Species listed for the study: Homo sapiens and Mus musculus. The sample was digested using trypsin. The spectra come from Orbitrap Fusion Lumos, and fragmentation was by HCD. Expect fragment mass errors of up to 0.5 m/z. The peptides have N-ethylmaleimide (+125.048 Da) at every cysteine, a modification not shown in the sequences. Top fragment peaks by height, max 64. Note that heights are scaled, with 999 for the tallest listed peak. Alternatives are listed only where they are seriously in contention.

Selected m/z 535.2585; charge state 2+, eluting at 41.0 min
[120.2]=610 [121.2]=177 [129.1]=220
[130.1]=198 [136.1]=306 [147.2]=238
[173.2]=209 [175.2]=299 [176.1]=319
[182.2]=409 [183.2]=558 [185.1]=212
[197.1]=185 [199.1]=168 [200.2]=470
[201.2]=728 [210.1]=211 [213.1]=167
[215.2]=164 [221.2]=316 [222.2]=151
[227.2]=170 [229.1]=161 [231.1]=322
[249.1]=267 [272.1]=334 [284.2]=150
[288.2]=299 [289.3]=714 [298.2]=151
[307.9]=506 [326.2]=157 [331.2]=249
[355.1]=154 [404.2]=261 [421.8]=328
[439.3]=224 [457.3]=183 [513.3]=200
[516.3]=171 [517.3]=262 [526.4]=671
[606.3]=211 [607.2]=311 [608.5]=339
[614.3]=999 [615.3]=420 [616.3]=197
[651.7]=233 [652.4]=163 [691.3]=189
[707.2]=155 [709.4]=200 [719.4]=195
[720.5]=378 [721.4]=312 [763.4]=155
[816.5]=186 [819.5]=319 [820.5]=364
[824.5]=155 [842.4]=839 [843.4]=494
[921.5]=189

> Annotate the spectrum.
175.2	y1
200.2	a2
210.1	b2-H2O
289.3	y2
307.9	y5(2+)
404.2	y3
421.8	y6(2+)
439.3	b3-NH3
517.3	y4
526.4	precursor-H2O(2+)
614.3	y5
615.3	y5+i
763.4	b6-H2O
842.4	y6
843.4	y6+i

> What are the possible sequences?
QVCPLDNR, near certain, 99%

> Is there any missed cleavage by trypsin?
None.

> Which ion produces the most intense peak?
At m/z 614.3: y5, corresponding to the last 5 residues (PLDNR), charge 1+.